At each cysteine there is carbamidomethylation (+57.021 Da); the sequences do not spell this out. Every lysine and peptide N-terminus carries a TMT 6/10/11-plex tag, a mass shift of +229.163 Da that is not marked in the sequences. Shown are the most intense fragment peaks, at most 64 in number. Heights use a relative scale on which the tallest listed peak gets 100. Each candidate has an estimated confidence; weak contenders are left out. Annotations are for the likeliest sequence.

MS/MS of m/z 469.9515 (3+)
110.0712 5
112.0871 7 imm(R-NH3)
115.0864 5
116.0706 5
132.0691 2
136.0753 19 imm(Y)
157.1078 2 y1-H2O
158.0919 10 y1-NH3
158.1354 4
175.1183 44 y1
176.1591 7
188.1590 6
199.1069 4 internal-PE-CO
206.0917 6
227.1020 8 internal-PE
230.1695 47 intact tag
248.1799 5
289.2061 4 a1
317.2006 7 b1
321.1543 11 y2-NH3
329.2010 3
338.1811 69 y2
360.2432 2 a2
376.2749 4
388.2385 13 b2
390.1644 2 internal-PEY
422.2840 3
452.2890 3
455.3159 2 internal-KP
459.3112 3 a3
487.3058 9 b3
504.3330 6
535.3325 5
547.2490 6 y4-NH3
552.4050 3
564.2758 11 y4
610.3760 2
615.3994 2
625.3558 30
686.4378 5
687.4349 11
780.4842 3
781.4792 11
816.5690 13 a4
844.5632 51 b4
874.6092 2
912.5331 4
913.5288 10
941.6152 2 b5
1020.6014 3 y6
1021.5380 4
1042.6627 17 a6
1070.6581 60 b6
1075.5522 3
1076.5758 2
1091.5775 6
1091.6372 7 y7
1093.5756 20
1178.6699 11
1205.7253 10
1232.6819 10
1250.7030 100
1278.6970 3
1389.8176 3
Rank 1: SAVKPEYR
Match probability: 99%
Runners-up: none
Modifications: only the fixed ones; Calculated mass: 1406.8287 Da; Precursor mass error: +2.8 ppm; Matched intensity: 57%; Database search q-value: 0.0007; Protein match: Phospholipid/glycerol acyltransferase domain-containing protein (NEMVEDRAFT_v1g117735, A7SGS1); Observed mass: 1406.833 Da

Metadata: The sample under study is from Nematostella vectensis. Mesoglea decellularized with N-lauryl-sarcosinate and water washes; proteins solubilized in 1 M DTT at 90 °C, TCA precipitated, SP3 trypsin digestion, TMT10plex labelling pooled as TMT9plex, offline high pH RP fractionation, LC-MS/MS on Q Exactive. Conditions of this sample: material: decellularized mesoglea (extracellular matrix). Proteins were digested with trypsin. MS/MS acquired on Q Exactive.